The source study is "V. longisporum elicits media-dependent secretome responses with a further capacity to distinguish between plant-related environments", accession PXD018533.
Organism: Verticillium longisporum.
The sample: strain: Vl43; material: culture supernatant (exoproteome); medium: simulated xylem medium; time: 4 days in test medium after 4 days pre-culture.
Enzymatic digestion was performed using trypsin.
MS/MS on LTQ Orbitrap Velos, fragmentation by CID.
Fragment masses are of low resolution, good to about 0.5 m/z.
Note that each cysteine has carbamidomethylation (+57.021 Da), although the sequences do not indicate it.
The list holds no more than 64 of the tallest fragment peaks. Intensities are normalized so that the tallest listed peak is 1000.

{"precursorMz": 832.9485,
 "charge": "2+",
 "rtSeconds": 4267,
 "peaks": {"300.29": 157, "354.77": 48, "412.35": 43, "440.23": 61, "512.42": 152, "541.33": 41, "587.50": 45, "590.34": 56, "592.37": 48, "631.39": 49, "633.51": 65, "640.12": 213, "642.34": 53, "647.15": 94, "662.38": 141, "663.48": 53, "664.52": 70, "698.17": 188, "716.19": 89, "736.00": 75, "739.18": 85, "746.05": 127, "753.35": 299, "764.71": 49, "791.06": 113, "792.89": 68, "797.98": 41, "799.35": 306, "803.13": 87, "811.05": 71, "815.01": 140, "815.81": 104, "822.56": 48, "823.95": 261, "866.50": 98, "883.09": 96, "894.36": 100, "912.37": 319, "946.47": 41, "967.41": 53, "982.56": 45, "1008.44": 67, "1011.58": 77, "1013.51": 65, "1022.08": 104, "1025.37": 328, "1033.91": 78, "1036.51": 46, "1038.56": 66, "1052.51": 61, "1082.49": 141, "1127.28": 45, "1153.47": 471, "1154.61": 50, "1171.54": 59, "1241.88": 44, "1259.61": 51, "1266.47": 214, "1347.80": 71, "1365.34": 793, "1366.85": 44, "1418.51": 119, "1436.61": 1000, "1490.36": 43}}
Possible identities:
- DGYQYATILGALVAPL (0.99)
Theoretical neutral mass: 1663.8821 Da | Precursor error: +0.2 ppm | Bonds covered: 10 of 15 | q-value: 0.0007
Interpreted peaks: 300.29 y3 | 512.42 y5 | 640.12 y7 | 698.17 b6 | 753.35 y8 | 799.35 b7 | 823.95 p-H2O²⁺ | 866.50 y9 | 894.36 b8-H2O | 912.37 b8 | 967.41 y10 | 1008.44 b9-NH3 | 1025.37 b9 | 1038.56 y11 | 1082.49 b10 | 1153.47 b11 | 1154.61 b11 iso1 | 1266.47 b12 | 1347.80 b13-H2O | 1365.34 b13 | 1418.51 b14-H2O | 1436.61 b14